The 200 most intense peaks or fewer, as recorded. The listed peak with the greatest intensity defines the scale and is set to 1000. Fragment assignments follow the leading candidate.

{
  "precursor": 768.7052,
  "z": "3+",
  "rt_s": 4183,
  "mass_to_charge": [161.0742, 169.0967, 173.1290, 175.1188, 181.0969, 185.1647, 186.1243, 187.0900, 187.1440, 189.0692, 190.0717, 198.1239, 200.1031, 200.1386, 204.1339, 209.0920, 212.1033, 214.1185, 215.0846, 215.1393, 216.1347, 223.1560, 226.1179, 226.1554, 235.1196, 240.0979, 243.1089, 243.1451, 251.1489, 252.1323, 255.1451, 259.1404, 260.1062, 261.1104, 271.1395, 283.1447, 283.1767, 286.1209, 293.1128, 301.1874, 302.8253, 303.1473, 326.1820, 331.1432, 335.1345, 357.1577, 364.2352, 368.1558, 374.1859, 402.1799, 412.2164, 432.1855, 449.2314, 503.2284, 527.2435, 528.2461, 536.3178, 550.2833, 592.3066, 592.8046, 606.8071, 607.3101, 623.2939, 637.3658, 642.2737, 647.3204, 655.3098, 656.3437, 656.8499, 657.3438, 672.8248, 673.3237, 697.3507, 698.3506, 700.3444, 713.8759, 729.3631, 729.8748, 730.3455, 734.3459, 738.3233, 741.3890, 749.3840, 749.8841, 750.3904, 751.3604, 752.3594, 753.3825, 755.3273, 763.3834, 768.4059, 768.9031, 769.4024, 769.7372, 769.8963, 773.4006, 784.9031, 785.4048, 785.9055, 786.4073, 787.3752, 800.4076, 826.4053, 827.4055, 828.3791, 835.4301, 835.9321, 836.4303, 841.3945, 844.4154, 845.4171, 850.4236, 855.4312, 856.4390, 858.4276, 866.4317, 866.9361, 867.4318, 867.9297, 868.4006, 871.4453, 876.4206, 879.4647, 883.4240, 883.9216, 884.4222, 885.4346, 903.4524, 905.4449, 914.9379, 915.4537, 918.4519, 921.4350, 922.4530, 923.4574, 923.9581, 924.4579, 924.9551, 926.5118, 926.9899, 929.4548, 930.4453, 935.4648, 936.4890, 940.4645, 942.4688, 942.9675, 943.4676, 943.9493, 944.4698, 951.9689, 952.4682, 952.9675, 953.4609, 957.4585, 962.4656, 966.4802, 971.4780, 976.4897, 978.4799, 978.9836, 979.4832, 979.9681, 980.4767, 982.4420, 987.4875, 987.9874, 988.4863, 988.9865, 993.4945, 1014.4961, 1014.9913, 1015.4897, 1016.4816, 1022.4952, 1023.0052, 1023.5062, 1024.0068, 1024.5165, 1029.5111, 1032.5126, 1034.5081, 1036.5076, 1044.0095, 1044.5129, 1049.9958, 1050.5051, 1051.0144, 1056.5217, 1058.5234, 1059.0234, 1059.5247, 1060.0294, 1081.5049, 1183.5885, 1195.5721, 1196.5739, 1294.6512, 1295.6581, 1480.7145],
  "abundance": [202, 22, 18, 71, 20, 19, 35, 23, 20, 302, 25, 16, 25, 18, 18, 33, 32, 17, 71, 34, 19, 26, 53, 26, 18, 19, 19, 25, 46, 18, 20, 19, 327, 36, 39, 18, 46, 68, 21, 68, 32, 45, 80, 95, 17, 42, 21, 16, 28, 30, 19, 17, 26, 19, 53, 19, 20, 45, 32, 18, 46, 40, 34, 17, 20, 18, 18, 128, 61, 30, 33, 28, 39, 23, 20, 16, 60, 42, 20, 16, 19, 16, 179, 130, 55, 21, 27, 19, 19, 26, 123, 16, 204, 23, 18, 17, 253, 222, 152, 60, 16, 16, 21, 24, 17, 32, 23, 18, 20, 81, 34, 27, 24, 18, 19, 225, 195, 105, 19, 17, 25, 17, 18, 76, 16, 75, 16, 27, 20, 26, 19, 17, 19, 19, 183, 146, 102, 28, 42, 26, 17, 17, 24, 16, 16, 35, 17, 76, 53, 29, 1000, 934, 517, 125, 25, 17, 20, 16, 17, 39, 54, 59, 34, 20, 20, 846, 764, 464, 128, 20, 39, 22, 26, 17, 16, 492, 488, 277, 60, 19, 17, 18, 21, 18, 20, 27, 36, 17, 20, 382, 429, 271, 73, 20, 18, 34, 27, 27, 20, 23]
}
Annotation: 175.1188 y1 +R, 536.3178 y4 +FLT, 637.3658 y5 +T, 855.4312 y7 +SM, 942.4688 y8 +S, 606.8071 y10 2+ +NR, 656.3437 y11 2+ +V, 749.3840 y12 2+ +W, 784.9031 y13 2+ +A, 866.4317 y14 2+ +Y, 923.4574 y15 2+ +N, 951.9689 y16 2+ +G, 987.4875 y17 2+ +A, 1023.0052 y18 2+ +A, 1058.5234 y19 2+ +A, 189.0692 b2 +GM, 260.1062 b3 +A, 331.1432 b4 +A, 402.1799 b5 +A, 259.1404 y2-NH3, 186.1243 y3-H2O 2+, 1294.6512 y11-NH3, 914.9379 y15-NH3 2+, 978.4799 y17-H2O 2+, 1014.4961 y18-NH3 2+, 161.0742 a2, 303.1473 a4, 374.1859 a5, 187.1440 int. LT-CO, 200.1031 int. AAG, 214.1185 int. VN, 215.1393 int. LT, 243.1089 int. AGN, 271.1395 int. AAAG, 335.1345 int. GNY, 190.0717 b2 13C, 261.1104 b3 13C, 607.3101 y10 2+ 13C, 656.8499 y11 2+ 13C, 749.8841 y12 2+ 13C, 750.3904 y12 2+ 13C2, 785.4048 y13 2+ 13C, 785.9055 y13 2+ 13C2, 786.4073 y13 2+ 13C3, 856.4390 y7 13C, 866.9361 y14 2+ 13C, 867.4318 y14 2+ 13C2, 867.9297 y14 2+ 13C3, 923.9581 y15 2+ 13C, 924.4579 y15 2+ 13C2, 924.9551 y15 2+ 13C3, 952.4682 y16 2+ 13C, 952.9675 y16 2+ 13C2, 953.4609 y16 2+ 13C3, 978.9836 y17-H2O 2+ 13C, 979.4832 y17-H2O 2+ 13C2, 987.9874 y17 2+ 13C, 988.4863 y17 2+ 13C2, 988.9865 y17 2+ 13C3, 1014.9913 y18-NH3 2+ 13C, 1015.4897 y18-NH3 2+ 13C2, 1023.5062 y18 2+ 13C, 1024.0068 y18 2+ 13C2, 1024.5165 y18 2+ 13C3, 1059.0234 y19 2+ 13C, 1059.5247 y19 2+ 13C2, 1060.0294 y19 2+ 13C3, 1295.6581 y11-NH3 13C
Shortlist: {"GMAAAGNYAWVNRSSMTFLTR": "99%"}
Modified residues: none
Formula: C100H154N30O29S2
Calculated mass: 2303.0939 Da
Error: -0.1 ppm
Intensity explained: 75%
Protein: RNA-splicing ligase RtcB homolog (Rtcb, Q99LF4)
Protein positions: 309-329
Precursor neutral mass: 2303.094 Da
Probably mixed in: IVHFSVGHDGSHALLVAEDGSVFFTGSASK [z=4] - 449.2314 y5, 550.2833 y6, 697.3507 y7, 844.4154 y8

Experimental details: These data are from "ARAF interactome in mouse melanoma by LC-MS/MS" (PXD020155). The biological source of the sample is Mus musculus. Recorded for this sample: strain: NRAS-mutated mouse melanoma cells; material: cultured melanoma cells; medium: HAM F-12 with 10% fetal bovine serum; extract: anti-ARAF immunoprecipitation, on-bead tryptic digest. Protein digestion was performed with trypsin. Peptides were fragmented with HCD and the spectra were recorded on Q Exactive HF-X.